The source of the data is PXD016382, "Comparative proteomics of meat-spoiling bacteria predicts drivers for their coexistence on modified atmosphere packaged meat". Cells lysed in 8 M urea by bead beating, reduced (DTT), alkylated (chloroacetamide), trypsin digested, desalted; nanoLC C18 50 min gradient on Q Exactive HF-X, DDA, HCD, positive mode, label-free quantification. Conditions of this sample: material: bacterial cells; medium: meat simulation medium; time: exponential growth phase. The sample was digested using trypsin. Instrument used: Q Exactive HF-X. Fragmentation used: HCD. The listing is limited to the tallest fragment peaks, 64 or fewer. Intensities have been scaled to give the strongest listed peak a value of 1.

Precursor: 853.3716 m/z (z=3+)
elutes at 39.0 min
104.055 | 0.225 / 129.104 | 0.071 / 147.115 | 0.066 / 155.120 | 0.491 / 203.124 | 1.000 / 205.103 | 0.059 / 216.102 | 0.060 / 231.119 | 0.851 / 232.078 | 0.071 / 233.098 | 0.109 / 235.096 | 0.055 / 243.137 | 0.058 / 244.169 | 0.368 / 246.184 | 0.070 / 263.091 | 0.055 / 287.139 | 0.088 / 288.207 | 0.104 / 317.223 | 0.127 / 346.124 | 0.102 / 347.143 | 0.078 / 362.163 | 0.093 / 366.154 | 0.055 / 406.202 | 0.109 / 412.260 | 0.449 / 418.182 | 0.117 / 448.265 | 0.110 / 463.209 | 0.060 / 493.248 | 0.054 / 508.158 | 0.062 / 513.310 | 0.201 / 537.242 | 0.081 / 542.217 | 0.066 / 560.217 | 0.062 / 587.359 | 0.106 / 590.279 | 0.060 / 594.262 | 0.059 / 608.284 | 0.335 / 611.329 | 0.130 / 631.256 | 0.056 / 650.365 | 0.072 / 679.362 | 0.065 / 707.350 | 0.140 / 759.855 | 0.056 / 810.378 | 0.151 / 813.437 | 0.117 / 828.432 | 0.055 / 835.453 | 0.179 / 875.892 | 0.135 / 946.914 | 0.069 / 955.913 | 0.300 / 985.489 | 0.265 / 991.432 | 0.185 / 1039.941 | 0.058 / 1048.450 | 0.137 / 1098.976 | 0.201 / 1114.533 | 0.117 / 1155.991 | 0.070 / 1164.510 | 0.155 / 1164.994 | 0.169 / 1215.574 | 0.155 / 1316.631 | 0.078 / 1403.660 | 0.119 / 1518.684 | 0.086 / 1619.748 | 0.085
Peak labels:
m/z 147.115: y1
m/z 244.169: y2
m/z 412.260: y4
m/z 513.310: y5
m/z 650.365: y6
m/z 813.437: y7
m/z 985.489: y9
m/z 493.248: y9++
m/z 1114.533: y10
m/z 1215.574: y11
m/z 1316.631: y12
m/z 1403.660: y13
m/z 1518.684: y14
m/z 759.855: y14++
m/z 1619.748: y15
m/z 810.378: y15++
m/z 875.892: y16++
m/z 955.913: y17++
m/z 991.432: y18++
m/z 1048.450: y19++
m/z 1098.976: y20++
m/z 1164.510: y21++
m/z 231.119: b2
m/z 362.163: b3
m/z 463.209: b4
m/z 129.104: y1-H2O
m/z 946.914: y17-H2O++
m/z 1039.941: y19-NH3++
m/z 1155.991: y21-NH3++
m/z 203.124: a2
m/z 205.103: internal MT-CO
m/z 216.102: internal TN
m/z 232.078: internal AC[Carbamidomethyl]
m/z 233.098: internal MT
m/z 235.096: internal MM-CO
m/z 263.091: internal MM
m/z 287.139: internal TNA
m/z 346.124: internal NAC[Carbamidomethyl]
m/z 347.143: internal MTN
m/z 418.182: internal MTNA
m/z 508.158: internal C[Carbamidomethyl]MTD
m/z 104.055: imm. M
Possible peptides:
* VMMTNAC[Carbamidomethyl]MTDSTTEGDYHTPAPK (secure, 99%)
Chemical formula: C104H164N28O39S4; Error: +13.1 ppm; Matched intensity: 72%; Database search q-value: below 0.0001; Precursor neutral mass: 2557.093 Da; Residues the ladder does not order: V1-M2, G15-D16, P20-A21